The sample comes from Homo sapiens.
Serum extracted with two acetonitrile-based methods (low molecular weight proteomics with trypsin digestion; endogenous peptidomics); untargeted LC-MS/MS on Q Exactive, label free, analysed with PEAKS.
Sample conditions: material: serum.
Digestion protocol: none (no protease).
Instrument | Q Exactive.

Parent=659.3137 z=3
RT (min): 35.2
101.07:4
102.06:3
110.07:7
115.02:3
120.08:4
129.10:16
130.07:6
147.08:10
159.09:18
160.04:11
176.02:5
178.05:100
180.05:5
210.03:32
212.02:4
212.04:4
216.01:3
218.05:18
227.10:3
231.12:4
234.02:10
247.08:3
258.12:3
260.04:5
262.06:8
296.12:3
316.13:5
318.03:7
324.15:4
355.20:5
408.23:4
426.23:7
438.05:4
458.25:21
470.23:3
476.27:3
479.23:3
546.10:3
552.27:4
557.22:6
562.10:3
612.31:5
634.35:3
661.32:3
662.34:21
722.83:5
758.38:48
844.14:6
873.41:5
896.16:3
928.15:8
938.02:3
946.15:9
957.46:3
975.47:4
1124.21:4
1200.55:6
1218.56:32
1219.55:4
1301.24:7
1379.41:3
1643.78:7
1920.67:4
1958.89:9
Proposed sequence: (pyro)-QVKHWPSEQDPEKAWGA, near certain, 99%
Formula: C90H126N24O27; Calculated monoisotopic mass: 1974.9224 Da; Cleavages seen: 9 of 16; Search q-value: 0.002; From protein: Proline-rich acidic protein 1 (PRAP1, Q96NZ9); Taxon: Homo sapiens; Residues whose order the peaks leave open: Q1-H4, P6-E8, K13-A14, G16-A17
Peak assignments: y7 at 758.38, b10 at 1218.56, b5 at 662.34, b4-H2O at 458.25, immonium W at 159.09, y2 at 147.08, immonium H at 110.07, b14 at 1643.78, int(PEKA) at 426.23, int(PSEQD) at 557.22, b10-H2O at 1200.55, int(PEK) at 355.20, b12++ at 722.83, int(PEKAW) at 612.31, y8 at 873.41, b9++ at 552.27, b8 at 975.47, immonium Q at 101.07, b8-H2O at 957.46, immonium E at 102.06, a5 at 634.35, y6 at 661.32, b4 at 476.27, b8-H2O++ at 479.23